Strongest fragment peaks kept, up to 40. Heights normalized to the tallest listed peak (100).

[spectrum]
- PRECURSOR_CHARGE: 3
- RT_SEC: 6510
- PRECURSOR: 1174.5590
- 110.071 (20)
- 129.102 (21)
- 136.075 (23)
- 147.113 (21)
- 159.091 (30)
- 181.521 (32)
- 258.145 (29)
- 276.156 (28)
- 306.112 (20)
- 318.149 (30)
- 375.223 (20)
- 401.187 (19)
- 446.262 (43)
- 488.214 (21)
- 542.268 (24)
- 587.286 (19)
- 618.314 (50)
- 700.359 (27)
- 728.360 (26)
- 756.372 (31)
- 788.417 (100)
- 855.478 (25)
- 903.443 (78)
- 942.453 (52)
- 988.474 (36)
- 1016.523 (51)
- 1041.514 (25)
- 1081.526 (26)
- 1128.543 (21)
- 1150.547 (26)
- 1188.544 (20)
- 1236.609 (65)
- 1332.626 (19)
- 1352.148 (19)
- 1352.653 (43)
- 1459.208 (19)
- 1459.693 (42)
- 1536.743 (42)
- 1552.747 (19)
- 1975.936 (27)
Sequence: LGM(ox)TSVDVYQLHWPGVWGNEGYIDGLGDAVEK [0.90]
Mods: oxidation on M3
Calculated mass: 3520.6609 Da
Error: -1.6 ppm
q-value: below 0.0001
Protein: NADP-dependent oxidoreductase domain-containing protein (KIW84_055380, A0A9D4X078)
Neutral mass: 3520.655 Da
Fragment annotation: y1 = 147.113, y2 = 276.156, y3 = 375.223, y4 = 446.262, y6 = 618.314, y8 = 788.417, y9 = 903.443, y10 = 1016.523, y12 = 1236.609, y15 = 1536.743, y19 = 1975.936, y19++ = 988.474, y20++ = 1081.526, y24++ = 1352.148, y26++ = 1459.208, b3 = 318.149, y1-H2O = 129.102, y2-H2O = 258.145, b4-H2O = 401.187, b5-H2O = 488.214, b6-H2O = 587.286, internal GM(ox)T = 306.112, imm. H = 110.071, imm. Y = 136.075, imm. W = 159.091, y24++ M+1 = 1352.653

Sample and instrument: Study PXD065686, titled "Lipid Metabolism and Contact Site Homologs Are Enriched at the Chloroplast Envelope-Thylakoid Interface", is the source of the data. Derived from Lathyrus oleraceus. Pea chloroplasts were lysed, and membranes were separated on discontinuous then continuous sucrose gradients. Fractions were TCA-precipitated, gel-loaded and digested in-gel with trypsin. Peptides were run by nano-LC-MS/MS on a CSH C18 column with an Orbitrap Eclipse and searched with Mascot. Experimental condition: material: chloroplast membrane fraction; extract: sucrose gradient membrane fraction, in-gel tryptic digest. Digest: trypsin. These spectra were measured on Orbitrap Eclipse.